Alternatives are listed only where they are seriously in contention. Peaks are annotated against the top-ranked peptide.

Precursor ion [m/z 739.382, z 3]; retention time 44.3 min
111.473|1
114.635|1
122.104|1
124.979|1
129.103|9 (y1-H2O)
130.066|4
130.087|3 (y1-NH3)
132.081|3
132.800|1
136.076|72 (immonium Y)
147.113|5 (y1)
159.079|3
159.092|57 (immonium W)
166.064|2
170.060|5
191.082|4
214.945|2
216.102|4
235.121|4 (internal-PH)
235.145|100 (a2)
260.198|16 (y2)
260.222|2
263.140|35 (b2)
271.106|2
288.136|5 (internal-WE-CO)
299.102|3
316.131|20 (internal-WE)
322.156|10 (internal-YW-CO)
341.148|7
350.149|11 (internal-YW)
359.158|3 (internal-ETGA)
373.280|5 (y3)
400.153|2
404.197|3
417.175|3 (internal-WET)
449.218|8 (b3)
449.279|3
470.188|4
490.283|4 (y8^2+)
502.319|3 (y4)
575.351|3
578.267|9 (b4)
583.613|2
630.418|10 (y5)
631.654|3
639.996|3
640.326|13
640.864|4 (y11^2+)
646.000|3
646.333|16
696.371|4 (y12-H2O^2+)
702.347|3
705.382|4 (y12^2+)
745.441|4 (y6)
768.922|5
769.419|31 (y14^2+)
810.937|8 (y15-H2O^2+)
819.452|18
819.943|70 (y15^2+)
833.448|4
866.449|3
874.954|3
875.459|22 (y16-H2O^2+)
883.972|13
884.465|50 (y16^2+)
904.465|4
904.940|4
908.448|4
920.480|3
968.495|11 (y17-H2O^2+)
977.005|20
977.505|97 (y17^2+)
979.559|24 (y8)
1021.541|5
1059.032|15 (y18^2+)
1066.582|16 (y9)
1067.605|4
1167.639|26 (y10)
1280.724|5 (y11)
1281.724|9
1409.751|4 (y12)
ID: VYWETGAQ[Deamidated]ITSPHDKEILK
Confidence: very strong, 99%
Elemental formula: C101H154N24O32
Share of listed intensity explained: 80%
Bonds covered: 16 of 18
Protein's organism: Homo sapiens
Residues the ladder does not order: G6-A7, P12-H13

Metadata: Origin (species): Homo sapiens. Digestion of the proteins employed trypsin. Method used for fragmentation: HCD.